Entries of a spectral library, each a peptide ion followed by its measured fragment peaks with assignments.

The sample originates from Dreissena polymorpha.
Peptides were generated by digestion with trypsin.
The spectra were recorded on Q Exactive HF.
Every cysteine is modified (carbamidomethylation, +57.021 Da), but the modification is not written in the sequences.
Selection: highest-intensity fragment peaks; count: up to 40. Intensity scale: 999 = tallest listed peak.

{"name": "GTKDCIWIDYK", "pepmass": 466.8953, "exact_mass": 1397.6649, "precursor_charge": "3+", "mzs": [120.08, 129.10, 130.07, 130.09, 131.08, 132.08, 136.08, 147.11, 159.08, 159.09, 170.06, 175.12, 185.16, 187.09, 213.72, 213.74, 243.10, 244.17, 246.13, 251.10, 272.18, 276.06, 278.66, 292.16, 310.18, 315.16, 324.16, 384.19, 398.17, 402.20, 404.16, 415.19, 425.20, 538.29, 544.22, 562.23, 675.31, 691.34, 724.37, 820.43], "intensities": [267, 747, 186, 240, 78, 161, 352, 527, 128, 999, 186, 127, 54, 96, 71, 216, 50, 72, 52, 58, 181, 52, 67, 69, 833, 85, 174, 69, 75, 79, 65, 92, 423, 304, 72, 300, 73, 67, 312, 52], "ann": ["", "y1-H2O", "", "y1-NH3", "a2", "", "imm Y", "y1", "b2", "imm W", "", "", "", "", "", "", "", "", "", "", "", "internal DC", "", "y2-H2O", "y2", "", "", "b4-H2O", "", "b4", "internal KDC", "", "y3", "y4", "b5-H2O", "b5", "b6", "", "y5", "y6-NH3"]}
ID confidence: 0.99

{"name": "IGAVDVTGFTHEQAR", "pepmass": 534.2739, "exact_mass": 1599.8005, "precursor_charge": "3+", "mzs": [120.08, 129.07, 129.10, 130.09, 136.08, 143.12, 147.11, 159.09, 171.11, 173.13, 175.12, 183.11, 187.11, 197.13, 201.12, 215.10, 225.04, 228.13, 233.09, 239.09, 242.15, 244.16, 286.14, 320.66, 343.16, 371.18, 374.21, 473.23, 503.25, 523.75, 573.29, 630.80, 640.31, 741.37, 888.43, 889.46, 945.46, 1046.50, 1145.57, 1260.60], "intensities": [367, 64, 494, 113, 309, 406, 134, 135, 999, 74, 300, 65, 446, 126, 157, 404, 68, 122, 141, 198, 435, 133, 209, 125, 308, 135, 207, 147, 245, 447, 204, 268, 340, 393, 205, 144, 691, 915, 175, 198], "ann": ["imm F", "internal GA", "", "", "", "a2", "", "", "b2", "internal VT-CO", "y1", "internal VT-H2O", "internal VD-CO", "", "internal VT", "internal VD", "", "internal GAV", "", "", "b3", "", "internal AVD", "y5++", "internal GAVD", "y6++", "y3", "y8++", "y4", "y9++", "y10++", "y11++", "y5", "y6", "y7", "", "y8", "y9", "y10", "y11"]}
ID confidence: 0.99

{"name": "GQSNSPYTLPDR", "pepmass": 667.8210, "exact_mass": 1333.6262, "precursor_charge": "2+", "mzs": [110.07, 120.08, 129.07, 129.10, 136.08, 141.07, 152.03, 158.09, 167.06, 169.06, 175.12, 186.09, 202.08, 225.04, 273.12, 288.20, 289.11, 355.07, 359.03, 362.17, 370.17, 385.22, 387.20, 500.28, 545.34, 601.33, 603.32, 603.81, 635.31, 650.83, 659.34, 764.40, 790.37, 861.45, 948.48, 1019.52, 1047.51, 1062.52, 1132.56, 1149.56], "intensities": [490, 91, 119, 197, 86, 69, 88, 64, 91, 287, 590, 320, 136, 67, 75, 305, 64, 77, 420, 70, 77, 147, 580, 170, 63, 192, 999, 199, 178, 63, 302, 123, 88, 753, 213, 65, 95, 132, 100, 308], "ann": ["", "", "", "", "imm Y", "", "", "a2", "", "b2-NH3", "y1", "b2", "internal SN", "", "b3", "", "internal SNS", "", "", "internal PYT", "y3-NH3", "", "y3", "y4", "", "y5", "", "", "", "", "", "y6", "", "y7", "y8", "", "", "y9", "", "y10"]}
ID confidence: 0.99

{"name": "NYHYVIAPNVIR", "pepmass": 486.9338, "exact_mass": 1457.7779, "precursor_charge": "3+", "mzs": [110.07, 120.08, 129.10, 136.08, 158.09, 175.12, 186.12, 199.18, 201.12, 204.13, 212.10, 213.64, 214.12, 271.18, 273.13, 288.20, 291.17, 299.69, 301.13, 311.17, 325.16, 382.19, 387.27, 397.16, 398.15, 400.20, 415.17, 484.29, 501.31, 512.28, 550.24, 578.23, 581.34, 598.37, 649.30, 669.40, 677.30, 744.43, 782.48, 790.38], "intensities": [183, 78, 108, 176, 31, 313, 59, 53, 102, 53, 267, 86, 61, 82, 74, 156, 107, 475, 150, 170, 68, 66, 223, 175, 63, 67, 318, 125, 537, 66, 68, 306, 73, 999, 65, 114, 303, 52, 31, 114], "ann": ["imm H", "", "", "imm Y", "y1-NH3", "y1", "internal NV-CO", "", "", "", "internal PN", "", "internal NV", "y2-NH3", "internal YH-CO", "y2", "y5-NH3++", "y5++", "internal YH", "internal PNV", "", "", "y3", "b3-H2O", "b3-NH3", "internal HYV", "b3", "y4-NH3", "y4", "", "a4", "b4", "y5-NH3", "y5", "", "y6", "b5", "", "y7", "b6"]}
ID confidence: 0.99

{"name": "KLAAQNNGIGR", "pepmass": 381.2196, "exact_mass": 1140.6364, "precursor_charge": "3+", "mzs": [84.04, 84.08, 86.10, 87.06, 100.05, 101.07, 112.09, 115.09, 129.10, 143.08, 143.12, 155.12, 157.13, 158.09, 172.11, 175.12, 185.13, 197.17, 200.10, 215.11, 226.08, 232.14, 313.22, 345.23, 384.26, 392.23, 401.29, 402.24, 448.19, 451.16, 481.25, 499.27, 512.32, 516.29, 530.34, 596.28, 613.30, 630.33, 759.41, 763.37], "intensities": [442, 656, 643, 322, 33, 168, 58, 93, 539, 74, 61, 129, 88, 130, 69, 227, 79, 80, 94, 237, 72, 999, 124, 149, 158, 35, 178, 393, 59, 33, 36, 106, 57, 150, 81, 61, 116, 35, 81, 56], "ann": ["imm Q-NH3", "imm K-NH3", "imm L/I", "imm N", "", "imm Q", "imm R-NH3", "internal AA-CO", "", "internal AA", "", "", "internal LA-CO", "y1-NH3", "internal AQ-CO", "y1", "internal LA", "", "internal AQ", "y2-NH3", "", "y2", "b3", "y3", "b4", "", "", "y4", "", "", "", "y5-NH3", "b5", "y5", "", "", "y6-NH3", "y6", "", ""]}
ID confidence: 0.99